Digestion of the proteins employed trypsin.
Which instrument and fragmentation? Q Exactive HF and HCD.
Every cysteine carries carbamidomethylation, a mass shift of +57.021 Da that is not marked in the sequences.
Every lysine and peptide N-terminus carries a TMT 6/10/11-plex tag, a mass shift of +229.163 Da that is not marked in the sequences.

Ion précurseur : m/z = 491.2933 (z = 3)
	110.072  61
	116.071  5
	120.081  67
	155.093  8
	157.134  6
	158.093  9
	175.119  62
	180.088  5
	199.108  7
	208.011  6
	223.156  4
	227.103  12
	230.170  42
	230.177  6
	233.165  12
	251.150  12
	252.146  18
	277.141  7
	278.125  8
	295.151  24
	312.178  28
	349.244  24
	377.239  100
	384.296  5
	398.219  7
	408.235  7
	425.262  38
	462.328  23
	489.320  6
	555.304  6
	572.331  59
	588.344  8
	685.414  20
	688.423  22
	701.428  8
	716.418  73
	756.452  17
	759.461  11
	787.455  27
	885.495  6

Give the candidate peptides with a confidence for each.
FLPEALFLHR
Assignment confidence: confident

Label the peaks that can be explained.
mz,ion
110.07,immonium H
120.08,immonium F
158.09,y1-NH3
175.12,y1
199.11,int PE-CO
223.16,int LH-CO
227.10,int PE
230.17,tag ion
251.15,int LH
295.15,y2-NH3
312.18,y2
349.24,a1
377.24,b1
398.22,int FLH
408.24,y3-NH3
425.26,y3
462.33,a2
555.30,y4-NH3
572.33,y4
685.41,y5
688.42,a4
716.42,b4
756.45,y6
759.46,a5
787.46,b5
885.50,y7

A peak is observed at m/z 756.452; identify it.
Peak at m/z 756.452, assigned y6: the last 6 residues (ALFLHR), charge 1+.